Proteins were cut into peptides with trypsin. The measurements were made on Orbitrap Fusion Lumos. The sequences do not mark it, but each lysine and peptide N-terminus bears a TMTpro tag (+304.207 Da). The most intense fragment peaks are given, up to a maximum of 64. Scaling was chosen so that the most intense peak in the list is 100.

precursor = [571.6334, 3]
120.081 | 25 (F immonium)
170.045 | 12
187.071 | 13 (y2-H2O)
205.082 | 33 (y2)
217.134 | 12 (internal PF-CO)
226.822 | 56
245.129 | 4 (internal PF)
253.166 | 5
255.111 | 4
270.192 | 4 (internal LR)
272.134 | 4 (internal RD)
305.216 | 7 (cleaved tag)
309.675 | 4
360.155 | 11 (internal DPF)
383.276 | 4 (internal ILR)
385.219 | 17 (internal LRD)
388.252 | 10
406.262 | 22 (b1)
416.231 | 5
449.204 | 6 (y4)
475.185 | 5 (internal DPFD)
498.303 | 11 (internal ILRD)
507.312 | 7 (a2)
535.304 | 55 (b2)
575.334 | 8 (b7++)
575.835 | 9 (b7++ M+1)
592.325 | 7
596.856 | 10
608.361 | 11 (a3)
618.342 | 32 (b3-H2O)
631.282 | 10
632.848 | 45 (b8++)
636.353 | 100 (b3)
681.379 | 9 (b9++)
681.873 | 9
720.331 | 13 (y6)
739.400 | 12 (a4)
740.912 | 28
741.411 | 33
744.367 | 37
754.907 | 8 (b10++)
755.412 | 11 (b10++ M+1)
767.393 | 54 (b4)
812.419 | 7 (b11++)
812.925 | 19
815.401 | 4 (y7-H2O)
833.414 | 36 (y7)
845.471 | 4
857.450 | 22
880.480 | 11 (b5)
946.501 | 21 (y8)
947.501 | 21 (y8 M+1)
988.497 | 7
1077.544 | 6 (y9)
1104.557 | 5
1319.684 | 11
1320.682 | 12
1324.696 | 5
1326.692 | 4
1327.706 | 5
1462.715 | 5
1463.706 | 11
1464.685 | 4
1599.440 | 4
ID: TETMILRDPFDA - very strong
Mods: only the fixed ones
Chemical formula: C69[13C]7H122N16[15N]2O24S
Calculated monoisotopic mass: 1711.8776 Da
Error: +0.5 ppm
Share of listed intensity explained: 65%
Order not shown by the fragments: none